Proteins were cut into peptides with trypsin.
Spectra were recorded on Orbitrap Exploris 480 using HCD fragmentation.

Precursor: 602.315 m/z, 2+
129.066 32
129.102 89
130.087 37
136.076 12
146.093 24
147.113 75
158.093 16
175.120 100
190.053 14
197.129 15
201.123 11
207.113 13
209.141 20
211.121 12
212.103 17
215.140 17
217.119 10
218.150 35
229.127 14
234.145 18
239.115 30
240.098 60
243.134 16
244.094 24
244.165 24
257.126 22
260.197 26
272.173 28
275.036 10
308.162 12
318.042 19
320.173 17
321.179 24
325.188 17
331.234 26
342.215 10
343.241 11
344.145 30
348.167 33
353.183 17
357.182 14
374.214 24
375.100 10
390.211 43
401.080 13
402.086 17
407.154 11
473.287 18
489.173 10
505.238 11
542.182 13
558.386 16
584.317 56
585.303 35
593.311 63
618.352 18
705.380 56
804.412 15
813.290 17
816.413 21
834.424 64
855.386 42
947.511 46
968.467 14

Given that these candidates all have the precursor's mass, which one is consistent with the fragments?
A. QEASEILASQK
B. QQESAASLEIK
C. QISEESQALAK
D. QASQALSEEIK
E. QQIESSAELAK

E, namely QQIESSAELAK.

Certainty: 0.99
Marked peaks: [(129.102, "y1-H2O"), (147.113, "y1"), (834.424, "y8"), (593.311, "precursor-H2O²⁺"), (240.098, "b2-NH3"), (705.380, "y7"), (947.511, "y9"), (855.386, "b8-H2O"), (130.087, "y1-NH3"), (218.150, "y2"), (239.115, "b2-H2O"), (331.234, "y3"), (257.126, "b2"), (816.413, "y8-H2O"), (618.352, "y6"), (353.183, "b3-NH3"), (229.127, "a2"), (968.467, "b9-H2O"), (201.123, "y2-NH3"), (342.215, "a3")]